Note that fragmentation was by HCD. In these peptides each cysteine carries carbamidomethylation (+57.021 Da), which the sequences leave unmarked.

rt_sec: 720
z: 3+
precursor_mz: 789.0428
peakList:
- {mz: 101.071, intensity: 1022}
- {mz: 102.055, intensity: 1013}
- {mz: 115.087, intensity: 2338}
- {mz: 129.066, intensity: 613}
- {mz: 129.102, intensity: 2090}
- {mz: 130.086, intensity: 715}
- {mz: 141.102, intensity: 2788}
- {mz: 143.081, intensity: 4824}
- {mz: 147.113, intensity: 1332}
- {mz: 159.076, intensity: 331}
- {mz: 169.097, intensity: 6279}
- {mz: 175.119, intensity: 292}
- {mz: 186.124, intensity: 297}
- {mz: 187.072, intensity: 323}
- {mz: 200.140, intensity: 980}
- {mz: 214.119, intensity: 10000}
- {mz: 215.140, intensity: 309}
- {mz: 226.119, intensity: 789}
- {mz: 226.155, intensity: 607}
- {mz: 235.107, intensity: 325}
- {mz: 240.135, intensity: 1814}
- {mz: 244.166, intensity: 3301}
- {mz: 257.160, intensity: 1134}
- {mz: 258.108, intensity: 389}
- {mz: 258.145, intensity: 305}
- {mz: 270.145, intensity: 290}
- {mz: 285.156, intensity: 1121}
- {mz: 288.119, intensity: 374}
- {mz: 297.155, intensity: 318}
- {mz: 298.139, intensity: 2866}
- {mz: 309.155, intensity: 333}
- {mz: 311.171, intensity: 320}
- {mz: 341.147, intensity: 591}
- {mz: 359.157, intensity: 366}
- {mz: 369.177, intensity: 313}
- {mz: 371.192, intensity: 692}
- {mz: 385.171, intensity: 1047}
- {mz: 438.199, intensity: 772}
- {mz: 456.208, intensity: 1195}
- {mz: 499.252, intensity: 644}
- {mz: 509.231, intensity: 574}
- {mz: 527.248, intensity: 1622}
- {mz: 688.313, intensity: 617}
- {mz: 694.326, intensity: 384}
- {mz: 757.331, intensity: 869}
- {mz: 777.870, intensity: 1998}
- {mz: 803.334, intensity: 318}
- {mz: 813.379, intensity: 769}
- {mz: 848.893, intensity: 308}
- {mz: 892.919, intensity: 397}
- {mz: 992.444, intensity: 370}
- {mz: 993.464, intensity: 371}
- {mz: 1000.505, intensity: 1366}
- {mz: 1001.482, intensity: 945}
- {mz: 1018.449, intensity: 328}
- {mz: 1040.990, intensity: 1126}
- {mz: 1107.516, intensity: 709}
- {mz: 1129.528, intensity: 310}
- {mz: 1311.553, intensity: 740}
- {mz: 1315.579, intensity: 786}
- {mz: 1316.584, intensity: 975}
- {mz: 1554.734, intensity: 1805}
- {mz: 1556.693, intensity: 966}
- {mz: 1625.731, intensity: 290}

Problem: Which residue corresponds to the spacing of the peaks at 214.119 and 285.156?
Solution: Gap 71.037: alanine (A), residue mass 71.037.

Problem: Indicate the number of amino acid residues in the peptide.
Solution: 25 amino acid residues.

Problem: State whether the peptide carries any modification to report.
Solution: Modifications to report: none.

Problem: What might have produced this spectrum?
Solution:
  AAAAPAESAAPAAGEEPSKEEGEPK [very strong]

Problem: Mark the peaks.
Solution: AG-CO internal at 101.071 | Imm-E at 102.055 | a2 at 115.087 | AG internal at 129.066 | y1-H2O at 129.102 | y1-NH3 at 130.086 | AP-CO internal at 141.102 | b2 at 143.081 | y1 at 147.113 | SA internal at 159.076 | AP internal at 169.097 | a3 at 186.124 | GE internal at 187.072 | b3 at 214.119 | y2-H2O at 226.155 | AAP internal at 240.135 | y2 at 244.166 | a4 at 257.160 | AGE internal at 258.108 | KE internal at 258.145 | b4 at 285.156 | AES internal at 288.119 | PAAG internal at 297.155 | PAE internal at 298.139 | AAAP internal at 311.171 | AESA internal at 359.157 | APAE internal at 369.177 | PAES internal at 385.171 | PAESA internal at 456.208 | PAESAA internal at 527.248 | y6 at 688.313 | y15²⁺ at 777.870 | y16²⁺ at 813.379 | y17²⁺ at 848.893 | y20²⁺ at 992.444 | y9 at 1000.505 | y21²⁺ at 1040.990 | y10 at 1129.528 | y12 at 1315.579 | y12 isotope at 1316.584 | y15 at 1554.734

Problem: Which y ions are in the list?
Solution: y1, y2, y6, y9, y10, y12, y15, y16, y17, y20 and y21.

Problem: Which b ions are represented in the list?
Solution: b2, b3 and b4.

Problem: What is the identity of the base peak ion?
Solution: m/z 214.119 = b3; the first 3 residues (AAA), charge 1+.

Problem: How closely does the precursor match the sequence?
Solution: The theoretical value, m/z 789.0433, yields a relative error of -0.7 ppm.